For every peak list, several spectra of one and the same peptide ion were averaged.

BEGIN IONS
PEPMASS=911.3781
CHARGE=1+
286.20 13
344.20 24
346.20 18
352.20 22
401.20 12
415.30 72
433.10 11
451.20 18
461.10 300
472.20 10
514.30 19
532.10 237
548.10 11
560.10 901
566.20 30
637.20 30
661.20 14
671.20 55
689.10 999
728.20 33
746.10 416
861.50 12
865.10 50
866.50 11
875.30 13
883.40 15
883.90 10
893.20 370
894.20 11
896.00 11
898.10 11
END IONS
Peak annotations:
566.20  y5
637.20  y6 +A
461.10  b4
560.10  b5 +V
689.10  b6 +E
746.10  b7 +G
671.20  b6-H2O
728.20  b7-H2O
532.10  a5
893.20  prec-H2O
Putative peptide: Q(pyro)YADVEGF, secure
PTMs: cyclisation to pyroglutamate on Q1; Bond coverage: 6 of 7

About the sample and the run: The origin of the sample is Rattus norvegicus. The fragments were produced by CID. Low-resolution MS/MS; allow 0.5 m/z on fragment masses.